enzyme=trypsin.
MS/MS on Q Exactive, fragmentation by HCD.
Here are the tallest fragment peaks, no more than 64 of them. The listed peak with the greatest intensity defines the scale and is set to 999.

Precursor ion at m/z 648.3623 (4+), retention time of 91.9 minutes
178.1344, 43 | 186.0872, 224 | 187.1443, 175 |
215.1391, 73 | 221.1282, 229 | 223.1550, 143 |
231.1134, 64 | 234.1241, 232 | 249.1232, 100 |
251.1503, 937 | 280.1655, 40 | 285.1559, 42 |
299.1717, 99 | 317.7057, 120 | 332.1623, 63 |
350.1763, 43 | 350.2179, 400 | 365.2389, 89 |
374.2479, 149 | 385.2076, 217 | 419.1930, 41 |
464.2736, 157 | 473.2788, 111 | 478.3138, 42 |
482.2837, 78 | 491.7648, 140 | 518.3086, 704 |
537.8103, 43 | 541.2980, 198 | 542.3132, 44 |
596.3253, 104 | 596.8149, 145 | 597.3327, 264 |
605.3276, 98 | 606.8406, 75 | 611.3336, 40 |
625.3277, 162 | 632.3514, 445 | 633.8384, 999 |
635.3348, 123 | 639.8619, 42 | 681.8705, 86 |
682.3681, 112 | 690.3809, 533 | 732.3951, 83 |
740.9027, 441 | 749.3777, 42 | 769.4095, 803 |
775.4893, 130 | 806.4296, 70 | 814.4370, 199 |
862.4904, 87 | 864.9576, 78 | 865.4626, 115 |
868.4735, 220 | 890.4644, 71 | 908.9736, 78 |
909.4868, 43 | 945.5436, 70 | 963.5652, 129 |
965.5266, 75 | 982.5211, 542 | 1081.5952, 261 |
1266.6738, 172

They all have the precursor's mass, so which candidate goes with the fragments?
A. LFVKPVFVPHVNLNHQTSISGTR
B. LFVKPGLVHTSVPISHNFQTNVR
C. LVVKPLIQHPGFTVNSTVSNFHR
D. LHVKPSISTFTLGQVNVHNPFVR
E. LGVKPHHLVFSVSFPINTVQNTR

The answer is D.

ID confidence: 0.99
Matched peaks: internal GQ = 186.0872, internal TL-28 = 187.1443, internal TL = 215.1391, internal TF-28 = 221.1282, a2 = 223.1550, internal TF-18 = 231.1134, internal TF = 249.1232, b2 = 251.1503, internal GQV = 285.1559, internal LGQ = 299.1717, b3 = 350.2179, y6(2+) = 385.2076, b9-18(2+) = 473.2788, b4 = 478.3138, b9(2+) = 482.2837, y8(2+) = 491.7648, y4 = 518.3086, y9(2+) = 541.2980, y10-17(2+) = 596.8149, b11-18(2+) = 597.3327, y10(2+) = 605.3276, y11-17(2+) = 625.3277, y5 = 632.3514, y11(2+) = 633.8384, y12-17(2+) = 681.8705, y12-17(2+) 13C = 682.3681, y12(2+) = 690.3809, y13-17(2+) = 732.3951, y13(2+) = 740.9027, y6 = 769.4095, b7 = 775.4893, y14(2+) = 814.4370, y15(2+) = 864.9576, y15(2+) 13C = 865.4626, y7 = 868.4735, b9-18 = 945.5436, b9 = 963.5652, y8 = 982.5211, y9 = 1081.5952, y11 = 1266.6738